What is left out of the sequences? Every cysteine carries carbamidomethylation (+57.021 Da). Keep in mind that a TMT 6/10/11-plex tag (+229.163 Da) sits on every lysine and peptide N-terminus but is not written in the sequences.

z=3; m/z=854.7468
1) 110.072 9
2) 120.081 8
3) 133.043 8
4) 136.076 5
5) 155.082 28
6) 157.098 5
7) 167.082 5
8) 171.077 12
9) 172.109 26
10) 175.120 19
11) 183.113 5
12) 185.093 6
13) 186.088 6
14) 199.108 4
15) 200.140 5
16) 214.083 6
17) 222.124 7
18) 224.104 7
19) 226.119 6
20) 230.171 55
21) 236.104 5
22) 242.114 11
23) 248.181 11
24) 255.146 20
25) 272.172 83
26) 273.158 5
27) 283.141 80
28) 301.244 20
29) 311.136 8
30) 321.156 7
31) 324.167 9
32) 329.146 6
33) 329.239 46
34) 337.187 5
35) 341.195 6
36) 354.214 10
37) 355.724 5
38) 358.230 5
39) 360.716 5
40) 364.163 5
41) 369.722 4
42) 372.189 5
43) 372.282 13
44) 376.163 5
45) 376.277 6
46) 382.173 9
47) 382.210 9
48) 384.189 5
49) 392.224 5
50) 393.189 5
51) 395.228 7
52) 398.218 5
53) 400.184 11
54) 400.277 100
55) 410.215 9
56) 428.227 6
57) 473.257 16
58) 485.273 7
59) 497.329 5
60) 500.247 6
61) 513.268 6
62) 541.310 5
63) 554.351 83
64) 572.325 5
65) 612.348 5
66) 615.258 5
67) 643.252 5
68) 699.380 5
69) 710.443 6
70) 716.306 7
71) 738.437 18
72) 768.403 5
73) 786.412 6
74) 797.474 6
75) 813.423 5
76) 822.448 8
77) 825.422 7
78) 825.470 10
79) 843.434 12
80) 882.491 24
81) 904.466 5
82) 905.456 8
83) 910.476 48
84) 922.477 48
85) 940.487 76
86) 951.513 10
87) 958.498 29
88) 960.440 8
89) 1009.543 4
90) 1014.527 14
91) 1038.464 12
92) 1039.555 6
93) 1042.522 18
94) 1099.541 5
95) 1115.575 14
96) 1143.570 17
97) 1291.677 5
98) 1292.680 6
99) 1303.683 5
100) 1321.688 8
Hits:
1. VAPGPSSGCTPGQVPGSSALSS(ph)PR - 95%
Modifications: phosphorylation on S22
Calculated monoisotopic mass: 2561.2148 Da
Precursor error: +1.5 ppm
Explained intensity: 66%
Bonds covered: 12 of 23
From protein: Neuron navigator 1 (Nav1, Q8CH77)
Measured neutral mass: 2561.219 Da
Order not fixed by the main ion series: P5-S6, P11-V14, P15-S22
Assigned peaks:
mz,ion
133.04,immonium C(cam)
155.08,internal-PG
157.10,internal-PS-CO
167.08,internal-PS-H2O
175.12,y1+
185.09,internal-PS
186.09,internal-GQ
199.11,internal-TP
224.10,internal-GPS-H2O
226.12,internal-APG
230.17,cleaved tag
242.11,internal-GPS
255.15,y2-NH3+
272.17,y2+
283.14,internal-PGQ
301.24,a1+
329.15,internal-GPSS
329.24,b1+
341.20,y3-H3PO4+
372.28,a2+
382.21,internal-PGQV
384.19,internal-TPGQ
400.18,internal-PGSSA
400.28,b2+
428.23,y4-H3PO4+
497.33,b3+
513.27,internal-PGSSAL
541.31,y5-H3PO4+
554.35,b4+
612.35,y6-H3PO4+
699.38,y7-H3PO4+
710.44,a6+
738.44,b6+
786.41,y8-H3PO4+
797.47,a7+
825.47,b7+
843.43,y9-H3PO4+
882.49,b8+
940.49,y10-H3PO4+
1014.53,a9+
1038.46,y10+
1039.56,y11-H3PO4+
1042.52,b9+
1115.58,a10+
1143.57,b10+
1321.69,y14-H3PO4+

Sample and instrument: The sample under study is from Mus musculus. Experimental condition: strain: C57BL/6J; material: pancreatic islets.